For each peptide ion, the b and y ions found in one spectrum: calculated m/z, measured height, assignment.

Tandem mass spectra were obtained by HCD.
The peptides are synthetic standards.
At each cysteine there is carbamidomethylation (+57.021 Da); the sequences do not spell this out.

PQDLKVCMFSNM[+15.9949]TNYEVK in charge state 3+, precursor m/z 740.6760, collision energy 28
147.113 [39] y1;
226.119 [75] b2;
246.181 [62] y2;
341.146 [37] b3;
375.224 [20] y3;
421.215 [11] b7^2;
450.710 [4] y7^2;
454.230 [34] b4;
486.736 [7] b8^2;
507.732 [7] y8^2;
538.287 [22] y4;
551.248 [12] y9^2;
560.270 [13] b9^2;
582.325 [12] b5;
603.786 [14] b10^2;
624.782 [12] y10^2;
652.330 [32] y5;
660.807 [11] b11^2;
681.393 [16] b6;
734.325 [22] b12^2;
753.378 [63] y6;
770.317 [4] y12^2;
841.424 [4] b7;
841.870 [21] b14^2;
883.899 [17] y14^2;
900.413 [22] y7;
923.402 [13] b15^2;
940.441 [26] y15^2;
972.464 [18] b8;
987.923 [21] b16^2;
997.955 [100] y16^2;
1014.456 [26] y8;
1061.984 [45] y17^2;
1101.488 [53] y9;
1119.533 [7] b9;
1206.565 [7] b10;
1248.557 [17] y10;
1379.597 [11] y11

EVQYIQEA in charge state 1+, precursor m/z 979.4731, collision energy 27
219.098 [3] y2;
229.118 [4] b2;
347.156 [19] y3;
357.177 [100] b3;
460.240 [7] y4;
520.240 [91] b4;
623.304 [7] y5;
633.324 [39] b5;
751.362 [6] y6;
761.383 [10] b6;
890.425 [13] b7

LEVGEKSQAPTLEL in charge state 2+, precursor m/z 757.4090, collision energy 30
132.102 [4] y1;
243.134 [100] b2;
261.145 [8] y2;
342.202 [7] b3;
374.229 [4] y3;
399.224 [2] b4;
471.748 [3] b9^2;
475.276 [1] y4;
520.275 [2] b10^2;
528.266 [4] b5;
570.798 [9] b11^2;
572.329 [19] y5;
627.340 [3] b12^2;
643.366 [4] y6;
656.361 [3] b6;
691.862 [3] b13^2;
743.393 [3] b7;
871.452 [5] b8;
942.489 [25] b9;
986.552 [3] y9;
1140.589 [15] b11;
1172.616 [6] y11;
1253.674 [6] b12;
1271.684 [5] y12;
1382.716 [1] b13

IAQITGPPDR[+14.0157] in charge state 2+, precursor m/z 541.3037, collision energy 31
185.128 [13] b2;
189.135 [10] y1;
278.148 [2] y5^2;
313.187 [52] b3;
328.672 [4] y6^2;
401.214 [4] y3;
426.271 [4] b4;
449.243 [2] y8^2;
498.267 [33] y4;
527.319 [2] b5;
555.289 [59] y5;
584.340 [1] b6;
656.336 [100] y6;
769.420 [46] y7;
897.479 [10] y8;
968.516 [6] y9

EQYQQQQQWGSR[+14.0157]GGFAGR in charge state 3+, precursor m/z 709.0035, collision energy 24
258.108 [20] b2;
367.706 [2] y7^2;
411.222 [8] y8^2;
421.172 [6] b3;
439.733 [49] y9^2;
532.773 [42] y10^2;
549.230 [3] b4;
596.802 [45] y11^2;
660.831 [61] y12^2;
677.289 [3] b5;
724.861 [89] y13^2;
788.890 [100] y14^2;
805.348 [2] b6;
852.919 [53] y15^2;
933.406 [2] b7;
934.451 [87] y16^2

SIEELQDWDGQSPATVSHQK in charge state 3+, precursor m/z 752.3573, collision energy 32
147.113 [5] y1;
201.123 [81] b2;
275.171 [16] y2;
330.166 [30] b3;
412.230 [24] y3;
434.238 [11] y8^2;
459.209 [41] b4;
477.754 [8] y9^2;
499.262 [57] y4;
598.331 [19] y5;
627.807 [8] y12^2;
699.378 [27] y6;
770.416 [19] y7;
778.360 [11] y14^2;
867.468 [100] y8;
898.932 [5] y16^2;
954.500 [62] y9;
963.453 [11] y17^2;
1027.974 [5] y18^2;
1139.580 [30] y11;
1254.607 [27] y12;
1555.714 [5] y14

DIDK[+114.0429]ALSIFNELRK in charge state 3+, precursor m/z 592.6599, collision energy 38
147.113 [5] y1;
229.118 [24] b2;
303.214 [10] y2;
330.195 [6] y5^2;
344.145 [6] b3;
403.730 [27] y6^2;
416.298 [37] y3;
460.272 [7] y7^2;
503.788 [18] y8^2;
545.341 [27] y4;
560.330 [11] y9^2;
586.283 [3] b4;
595.848 [17] y10^2;
657.320 [7] b5;
659.383 [83] y5;
716.917 [7] y11^2;
770.404 [4] b6;
774.431 [10] y12^2;
806.452 [100] y6;
857.436 [6] b7;
919.536 [22] y7;
970.520 [1] b8;
1006.568 [51] y8;
1119.652 [24] y9;
1190.689 [24] y10

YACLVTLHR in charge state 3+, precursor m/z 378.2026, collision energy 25
156.593 [3] y2^2;
175.119 [18] y1;
213.135 [3] y3^2;
235.108 [17] b2;
263.658 [9] y4^2;
312.178 [28] y2;
313.193 [5] y5^2;
369.735 [7] y6^2;
395.138 [21] b3;
425.262 [29] y3;
449.750 [39] y7^2;
485.269 [32] y8^2;
508.222 [7] b4;
526.310 [100] y4;
607.291 [2] b5;
625.378 [70] y5;
738.462 [31] y6

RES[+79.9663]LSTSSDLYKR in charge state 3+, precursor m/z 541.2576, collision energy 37
175.119 [87] y1;
286.151 [48] b2;
290.184 [15] y4^2;
303.214 [34] y2;
327.136 [8] b5^2;
347.698 [6] y5^2;
391.214 [23] y6^2;
434.730 [6] y7^2;
453.149 [12] b3;
466.277 [97] y3;
579.361 [100] y4;
653.265 [8] b5;
694.388 [72] y5;
781.420 [96] y6;
868.452 [92] y7;
969.500 [25] y8;
1043.404 [12] b9

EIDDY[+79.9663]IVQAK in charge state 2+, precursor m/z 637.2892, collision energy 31
147.113 [67] y1;
218.150 [44] y2;
243.134 [24] b2;
346.208 [47] y3;
445.277 [65] y4;
458.712 [8] y7^2;
516.226 [7] y8^2;
558.361 [48] y5;
801.391 [37] y6;
916.418 [36] y7;
1031.444 [100] y8

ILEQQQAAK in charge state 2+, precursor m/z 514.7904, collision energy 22
147.113 [8] y1;
218.150 [7] y2;
227.175 [65] b2;
289.187 [7] y3;
356.218 [11] b3;
401.706 [18] y7^2;
417.246 [7] y4;
458.248 [27] y8^2;
484.277 [4] b4;
545.304 [11] y5;
612.335 [3] b5;
673.363 [23] y6;
740.394 [2] b6;
802.405 [100] y7;
811.431 [3] b7;
882.468 [4] b8;
915.489 [16] y8